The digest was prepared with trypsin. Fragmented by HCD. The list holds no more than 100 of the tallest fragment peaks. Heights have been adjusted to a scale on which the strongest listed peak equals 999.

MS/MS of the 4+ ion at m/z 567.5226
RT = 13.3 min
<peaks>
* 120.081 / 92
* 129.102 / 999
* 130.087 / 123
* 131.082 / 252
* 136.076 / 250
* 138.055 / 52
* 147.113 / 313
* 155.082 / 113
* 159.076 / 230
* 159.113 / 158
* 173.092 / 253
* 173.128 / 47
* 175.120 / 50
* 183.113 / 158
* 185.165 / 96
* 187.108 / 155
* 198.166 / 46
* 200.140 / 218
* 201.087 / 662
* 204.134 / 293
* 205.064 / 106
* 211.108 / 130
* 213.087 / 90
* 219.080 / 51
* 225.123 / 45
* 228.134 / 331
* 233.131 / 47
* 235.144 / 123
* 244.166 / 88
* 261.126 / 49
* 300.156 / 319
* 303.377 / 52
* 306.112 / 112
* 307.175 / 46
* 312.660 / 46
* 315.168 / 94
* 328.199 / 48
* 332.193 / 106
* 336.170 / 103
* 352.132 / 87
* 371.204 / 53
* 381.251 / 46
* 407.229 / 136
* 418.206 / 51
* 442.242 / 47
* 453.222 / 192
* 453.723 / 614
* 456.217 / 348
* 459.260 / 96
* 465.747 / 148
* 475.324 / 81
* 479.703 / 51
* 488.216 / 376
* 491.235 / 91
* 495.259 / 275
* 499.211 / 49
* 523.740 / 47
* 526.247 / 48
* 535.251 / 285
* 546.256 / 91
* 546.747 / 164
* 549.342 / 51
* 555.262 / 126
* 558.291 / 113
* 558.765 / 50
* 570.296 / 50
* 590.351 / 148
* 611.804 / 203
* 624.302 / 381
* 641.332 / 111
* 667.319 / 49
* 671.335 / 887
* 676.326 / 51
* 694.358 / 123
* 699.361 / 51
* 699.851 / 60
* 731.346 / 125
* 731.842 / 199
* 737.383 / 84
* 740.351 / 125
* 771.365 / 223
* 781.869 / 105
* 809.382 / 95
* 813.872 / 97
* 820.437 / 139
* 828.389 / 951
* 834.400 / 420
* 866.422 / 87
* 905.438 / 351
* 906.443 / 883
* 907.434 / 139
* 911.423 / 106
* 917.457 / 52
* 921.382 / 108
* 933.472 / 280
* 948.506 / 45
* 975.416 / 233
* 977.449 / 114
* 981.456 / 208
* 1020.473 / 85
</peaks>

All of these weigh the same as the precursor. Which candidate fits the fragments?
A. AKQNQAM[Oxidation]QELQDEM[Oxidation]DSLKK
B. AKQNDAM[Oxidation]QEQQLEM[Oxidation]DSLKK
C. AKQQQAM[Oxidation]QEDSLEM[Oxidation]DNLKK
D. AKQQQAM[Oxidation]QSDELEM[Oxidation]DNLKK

Choice A, AKQNQAM[Oxidation]QELQDEM[Oxidation]DSLKK. Matched b and y ions by option: 18 for A, 9 for B, 3 for C and 3 for D.

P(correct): 99%
Ions assigned: 147.113 [y1], 475.324 [y4], 159.113 [y4^3], 590.351 [y5], 737.383 [y6], 866.422 [y7], 981.456 [y8], 491.235 [y8^2], 555.262 [y9^2], 611.804 [y10^2], 676.326 [y11^2], 740.351 [y12^2], 813.872 [y13^2], 200.140 [b2], 328.199 [b3], 442.242 [b4], 570.296 [b5], 641.332 [b6], 129.102 [y1-18], 130.087 [y1-17], 917.457 [y8-64], 546.256 [y9-18^2], 546.747 [y9-17^2], 667.319 [y11-18^2], 731.346 [y12-18^2], 731.842 [y12-17^2], 781.869 [y13-64^2], 183.113 [b2-17], 312.660 [b6-17^2], 371.204 [KQN internal]